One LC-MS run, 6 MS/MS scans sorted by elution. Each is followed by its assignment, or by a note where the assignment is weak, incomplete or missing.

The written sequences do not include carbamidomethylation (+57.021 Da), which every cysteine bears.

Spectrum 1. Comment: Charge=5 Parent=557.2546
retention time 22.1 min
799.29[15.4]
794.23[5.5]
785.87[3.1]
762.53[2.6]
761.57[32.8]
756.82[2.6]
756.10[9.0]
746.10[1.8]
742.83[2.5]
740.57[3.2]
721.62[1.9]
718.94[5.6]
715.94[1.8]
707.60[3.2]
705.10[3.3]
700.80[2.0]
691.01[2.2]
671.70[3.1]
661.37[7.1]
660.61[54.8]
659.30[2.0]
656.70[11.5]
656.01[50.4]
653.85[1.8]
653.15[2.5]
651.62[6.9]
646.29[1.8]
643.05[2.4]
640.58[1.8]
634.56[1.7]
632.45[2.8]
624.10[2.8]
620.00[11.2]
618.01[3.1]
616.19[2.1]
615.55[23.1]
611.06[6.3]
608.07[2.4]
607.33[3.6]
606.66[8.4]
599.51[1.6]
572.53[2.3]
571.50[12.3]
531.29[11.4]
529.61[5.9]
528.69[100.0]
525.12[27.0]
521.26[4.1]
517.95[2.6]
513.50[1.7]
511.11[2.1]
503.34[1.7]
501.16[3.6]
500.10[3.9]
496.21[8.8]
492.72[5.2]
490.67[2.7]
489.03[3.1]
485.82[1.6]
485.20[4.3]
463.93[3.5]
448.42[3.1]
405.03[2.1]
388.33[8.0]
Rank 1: (ac)-M(ox)AGAEPFLADGNQELFPCEVCGRR, 0.40; or other, 0.60
Precursor neutral mass: 2781.237 Da
Marked peaks:
ion	m/z
y3	388.33
y19³⁺	756.10
y4-NH3 or b10²⁺	531.29

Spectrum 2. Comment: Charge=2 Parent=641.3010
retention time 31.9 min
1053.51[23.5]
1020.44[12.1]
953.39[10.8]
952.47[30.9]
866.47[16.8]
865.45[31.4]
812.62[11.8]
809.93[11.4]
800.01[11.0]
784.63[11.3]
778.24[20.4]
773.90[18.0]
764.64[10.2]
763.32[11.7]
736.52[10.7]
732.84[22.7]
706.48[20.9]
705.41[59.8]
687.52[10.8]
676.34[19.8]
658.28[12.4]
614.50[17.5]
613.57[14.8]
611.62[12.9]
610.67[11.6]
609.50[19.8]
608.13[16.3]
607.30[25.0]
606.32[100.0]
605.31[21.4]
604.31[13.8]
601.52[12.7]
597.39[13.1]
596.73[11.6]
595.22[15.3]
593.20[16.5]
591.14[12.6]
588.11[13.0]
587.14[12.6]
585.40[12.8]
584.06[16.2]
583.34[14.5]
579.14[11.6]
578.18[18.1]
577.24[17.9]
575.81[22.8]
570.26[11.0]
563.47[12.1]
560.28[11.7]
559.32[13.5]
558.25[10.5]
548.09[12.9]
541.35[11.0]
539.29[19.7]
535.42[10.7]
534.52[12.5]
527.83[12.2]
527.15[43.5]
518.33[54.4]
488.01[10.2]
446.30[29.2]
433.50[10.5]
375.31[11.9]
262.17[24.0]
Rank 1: IDTSCVCALSR, 0.99
Molecular formula: C50H88N16O19S2; Matched intensity: 47%; Bond coverage: 8 of 10; Precursor neutral mass: 1280.587 Da; Residues whose order the peaks leave open: I1-D2, S10-R11
Marked peaks:
ion	m/z
y2	262.17
y3	375.31
y4	446.30
y5	606.32
y6	705.41
y7	865.45
y8	952.47
y9	1053.51
y9²⁺	527.15
b5	577.24
b6	676.34
b9	1020.44
y9-H2O²⁺	518.33
b5-H2O	559.32
b6-H2O	658.28
y5 iso1	607.30
y6 iso1	706.48
y7 iso1	866.47
y8 iso1	953.39

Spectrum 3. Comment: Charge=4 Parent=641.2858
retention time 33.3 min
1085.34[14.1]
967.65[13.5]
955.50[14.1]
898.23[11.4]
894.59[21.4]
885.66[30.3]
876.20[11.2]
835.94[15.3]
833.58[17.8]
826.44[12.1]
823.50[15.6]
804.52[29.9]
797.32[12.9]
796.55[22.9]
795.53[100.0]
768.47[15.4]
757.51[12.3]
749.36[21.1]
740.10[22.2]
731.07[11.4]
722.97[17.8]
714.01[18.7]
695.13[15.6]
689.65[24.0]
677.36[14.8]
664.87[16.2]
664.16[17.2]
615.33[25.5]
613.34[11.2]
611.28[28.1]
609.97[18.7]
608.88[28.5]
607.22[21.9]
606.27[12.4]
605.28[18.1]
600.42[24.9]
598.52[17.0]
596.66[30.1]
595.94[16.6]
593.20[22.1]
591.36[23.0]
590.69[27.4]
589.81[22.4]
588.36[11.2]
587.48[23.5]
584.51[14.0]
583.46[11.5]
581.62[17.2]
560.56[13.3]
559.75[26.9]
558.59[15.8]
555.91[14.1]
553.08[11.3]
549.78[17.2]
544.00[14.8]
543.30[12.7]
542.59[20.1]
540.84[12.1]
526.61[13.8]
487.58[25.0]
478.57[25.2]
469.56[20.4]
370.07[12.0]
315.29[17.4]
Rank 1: VFCNM(ox)ETGETCVYPTQPSVAQK, 0.90
Molecular formula: C108H168N28O38S3; Matched intensity: 20%; Bond coverage: 6 of 21; Precursor neutral mass: 2561.114 Da; Residues whose order the peaks leave open: V1-T7, G8-E9, C11-V12, Y13-T15, P17-K22
Marked peaks:
ion	m/z
y7	757.51
y12²⁺	689.65
y13²⁺	740.10
b7	898.23
b12²⁺	722.97
b16²⁺	967.65
b13-H2O²⁺ or y14-H2O²⁺	795.53
y14²⁺ or b13²⁺	804.52
y9 or b8	955.50

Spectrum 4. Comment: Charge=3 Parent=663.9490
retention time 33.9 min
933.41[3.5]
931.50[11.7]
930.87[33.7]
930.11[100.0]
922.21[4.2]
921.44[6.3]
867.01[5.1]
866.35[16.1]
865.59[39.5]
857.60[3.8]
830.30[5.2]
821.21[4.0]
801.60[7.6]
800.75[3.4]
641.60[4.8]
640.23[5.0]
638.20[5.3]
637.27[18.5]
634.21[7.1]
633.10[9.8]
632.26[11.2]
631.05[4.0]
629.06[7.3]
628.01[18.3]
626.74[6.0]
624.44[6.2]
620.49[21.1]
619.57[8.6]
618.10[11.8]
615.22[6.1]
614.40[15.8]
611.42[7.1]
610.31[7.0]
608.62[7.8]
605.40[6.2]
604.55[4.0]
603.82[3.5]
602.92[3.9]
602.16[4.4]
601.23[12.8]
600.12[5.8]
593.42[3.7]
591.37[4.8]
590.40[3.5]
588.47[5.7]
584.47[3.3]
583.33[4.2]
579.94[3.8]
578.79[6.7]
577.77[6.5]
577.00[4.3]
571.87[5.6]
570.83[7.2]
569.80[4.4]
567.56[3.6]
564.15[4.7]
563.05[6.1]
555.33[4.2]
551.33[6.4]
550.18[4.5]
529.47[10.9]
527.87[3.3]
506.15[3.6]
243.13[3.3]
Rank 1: VM(ox)HPETMNTSGHDFEEL, 0.80; or VMHPETM(ox)NTSGHDFEEL, 0.10
Same sequence; the site is what is uncertain.
Precursor neutral mass: 1988.825 Da
Marked peaks for the leading candidate:
ion	m/z
y8	933.41
b5	610.31
b9²⁺	529.47
b11²⁺	601.23
b15²⁺	865.59
b16²⁺	930.11
b16³⁺	620.49

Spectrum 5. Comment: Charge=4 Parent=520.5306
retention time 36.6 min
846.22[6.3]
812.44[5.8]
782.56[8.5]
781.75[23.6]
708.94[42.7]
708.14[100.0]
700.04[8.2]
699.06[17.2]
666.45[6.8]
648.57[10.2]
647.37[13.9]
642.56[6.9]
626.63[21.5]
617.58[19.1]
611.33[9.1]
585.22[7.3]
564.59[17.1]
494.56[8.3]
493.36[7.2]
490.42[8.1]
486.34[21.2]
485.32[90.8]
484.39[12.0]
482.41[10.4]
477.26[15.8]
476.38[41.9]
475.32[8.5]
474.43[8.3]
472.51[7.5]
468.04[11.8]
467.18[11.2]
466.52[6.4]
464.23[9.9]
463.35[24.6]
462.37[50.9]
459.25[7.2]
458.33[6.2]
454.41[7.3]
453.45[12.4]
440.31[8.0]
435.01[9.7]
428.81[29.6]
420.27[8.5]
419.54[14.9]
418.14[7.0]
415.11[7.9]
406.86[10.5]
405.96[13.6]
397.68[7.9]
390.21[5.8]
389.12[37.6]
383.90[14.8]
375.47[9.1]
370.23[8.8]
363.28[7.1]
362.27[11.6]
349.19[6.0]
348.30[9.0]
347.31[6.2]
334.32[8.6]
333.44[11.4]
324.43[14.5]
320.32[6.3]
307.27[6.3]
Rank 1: HIGNPEYLM(ox)KRIPQNPR, 0.45; or other, 0.55
Precursor neutral mass: 2078.093 Da
Marked peaks:
ion	m/z
y5	611.33

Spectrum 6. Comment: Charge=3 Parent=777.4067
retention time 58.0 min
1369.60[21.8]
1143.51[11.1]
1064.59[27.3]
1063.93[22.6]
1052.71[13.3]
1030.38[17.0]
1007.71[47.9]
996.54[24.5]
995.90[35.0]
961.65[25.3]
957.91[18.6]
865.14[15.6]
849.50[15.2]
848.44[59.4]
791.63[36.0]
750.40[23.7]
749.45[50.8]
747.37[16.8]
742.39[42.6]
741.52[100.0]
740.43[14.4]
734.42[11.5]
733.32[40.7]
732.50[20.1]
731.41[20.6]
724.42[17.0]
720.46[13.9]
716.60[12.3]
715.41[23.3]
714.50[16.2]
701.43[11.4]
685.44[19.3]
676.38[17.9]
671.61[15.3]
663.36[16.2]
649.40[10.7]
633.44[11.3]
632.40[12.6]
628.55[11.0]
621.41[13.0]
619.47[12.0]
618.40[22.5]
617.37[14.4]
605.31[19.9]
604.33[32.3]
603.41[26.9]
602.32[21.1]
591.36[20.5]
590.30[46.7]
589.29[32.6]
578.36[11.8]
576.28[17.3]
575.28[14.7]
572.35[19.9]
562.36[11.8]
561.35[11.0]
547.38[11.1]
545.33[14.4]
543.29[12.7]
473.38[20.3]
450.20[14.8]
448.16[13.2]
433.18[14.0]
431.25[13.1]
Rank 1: IILPSYDM(ox)EYQIVFEGVIGK, 0.90
Molecular formula: C109H168N22O32S; Matched intensity: 35%; Bond coverage: 10 of 19; Precursor neutral mass: 2329.198 Da; Residues whose order the peaks leave open: P4-Y10, I18-K20
Marked peaks:
ion	m/z
y5	473.38
y6	602.32
y7	749.45
y8	848.44
y9	961.65
y10²⁺	545.33
y17²⁺	995.90
y18²⁺	1052.71
b10²⁺	621.41
b11	1369.60
b11²⁺	685.44
b13²⁺	791.63
b14²⁺	865.14
b16²⁺	957.91
b17²⁺	1007.71
y7-H2O	731.41
b11-H2O²⁺	676.38
y7 iso1	750.40
y8 iso1	849.50

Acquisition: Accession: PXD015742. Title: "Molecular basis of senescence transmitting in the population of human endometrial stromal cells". The sample was prepared from Homo sapiens. The study asks whether senescent human endometrial stromal cells transmit senescence to young cells through secreted factors. Conditioned media from young control cells and from H2O2-induced senescent cells were compared by shotgun secretome proteomics. Experimental condition: strain: endometrial stromal cells from menstrual blood; material: conditioned medium (secretome); treatment: untreated (young control); medium: serum-free DMEM/F12, 16 h conditioning. Digestion was done with trypsin. Analysis was carried out on LTQ Orbitrap Velos. The fragment scans are low resolution (about ±0.5 m/z).